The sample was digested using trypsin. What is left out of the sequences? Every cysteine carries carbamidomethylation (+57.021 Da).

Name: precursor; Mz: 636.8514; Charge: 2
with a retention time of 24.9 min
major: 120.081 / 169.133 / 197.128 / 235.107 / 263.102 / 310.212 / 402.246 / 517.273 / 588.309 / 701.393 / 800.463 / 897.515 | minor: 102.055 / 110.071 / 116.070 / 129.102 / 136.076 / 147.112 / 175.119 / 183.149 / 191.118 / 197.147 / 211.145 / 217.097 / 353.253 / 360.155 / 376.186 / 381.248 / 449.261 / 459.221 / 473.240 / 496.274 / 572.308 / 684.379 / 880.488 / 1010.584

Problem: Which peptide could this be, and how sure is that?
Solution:
1. FDIPVIADGGIR [0.99]

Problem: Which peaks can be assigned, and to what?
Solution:
120.081: imm. F
169.133: int PV-28
175.119: y1
183.149: int IP-28
197.128: int PV
211.145: int IP
235.107: a2
263.102: b2
310.212: int IPV
376.186: b3
381.248: int PVIA
402.246: y4
449.261: y9(2+)
473.240: b4
496.274: int PVIAD
517.273: y5
572.308: b5
588.309: y6
701.393: y7
800.463: y8
880.488: y9-17
897.515: y9

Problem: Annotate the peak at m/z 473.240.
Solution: Peak at m/z 473.240, assigned b4: the first 4 residues (FDIP), charge 1+.

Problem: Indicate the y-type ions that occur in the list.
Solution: y1, y4, y5, y6, y7, y8 and y9.